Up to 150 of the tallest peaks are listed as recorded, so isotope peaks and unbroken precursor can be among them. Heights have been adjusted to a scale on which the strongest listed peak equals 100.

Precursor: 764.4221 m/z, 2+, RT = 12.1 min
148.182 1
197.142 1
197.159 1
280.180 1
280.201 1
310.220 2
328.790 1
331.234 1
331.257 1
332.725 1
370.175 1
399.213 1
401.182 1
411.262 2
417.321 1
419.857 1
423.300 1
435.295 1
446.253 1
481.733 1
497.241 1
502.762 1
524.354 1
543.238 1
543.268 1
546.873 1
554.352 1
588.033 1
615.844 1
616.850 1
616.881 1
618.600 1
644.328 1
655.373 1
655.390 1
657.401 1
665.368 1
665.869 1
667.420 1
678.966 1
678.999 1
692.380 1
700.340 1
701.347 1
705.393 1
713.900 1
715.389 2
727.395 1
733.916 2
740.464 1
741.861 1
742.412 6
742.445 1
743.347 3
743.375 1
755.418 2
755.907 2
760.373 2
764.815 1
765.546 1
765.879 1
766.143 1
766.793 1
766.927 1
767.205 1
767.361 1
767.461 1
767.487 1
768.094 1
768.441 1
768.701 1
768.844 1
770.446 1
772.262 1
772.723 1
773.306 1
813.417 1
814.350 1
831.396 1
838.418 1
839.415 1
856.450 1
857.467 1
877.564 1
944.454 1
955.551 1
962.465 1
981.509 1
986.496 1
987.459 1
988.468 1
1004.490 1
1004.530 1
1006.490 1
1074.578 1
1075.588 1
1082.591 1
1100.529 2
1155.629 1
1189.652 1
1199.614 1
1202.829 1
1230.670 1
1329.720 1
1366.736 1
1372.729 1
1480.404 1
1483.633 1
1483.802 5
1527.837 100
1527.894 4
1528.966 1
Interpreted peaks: 446.253 y3 +DRR, 760.373 y6 +GQE, 1004.490 y8 +ML, 502.762 y8²⁺, 1230.670 y10 +LL, 615.844 y10²⁺, 1329.720 y11 +V, 665.368 y11²⁺, 713.900 y12²⁺ +P, 411.262 b4, 524.354 b5 +L, 655.390 b6 +M, 1082.591 b10, 743.347 y6-NH3, 986.496 y8-H2O, 987.459 y8-NH3, 705.393 y12-NH3²⁺, 755.418 prec-H2O²⁺, 755.907 prec-NH3²⁺, 1527.837 prec, 665.869 y11²⁺ isotope, 988.468 y8-NH3 isotope
Best hit: TPVLLMLGQEDRR
Confidence: probable
Calculated mass: 1526.8239 Da
Precursor mass error: +3.8 ppm
Share of listed intensity explained: 66%
Neutral mass: 1526.830 Da
Order not fixed by the main ion series: G8-E10, D11-R13

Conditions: The protein sample was treated with trypsin for digestion.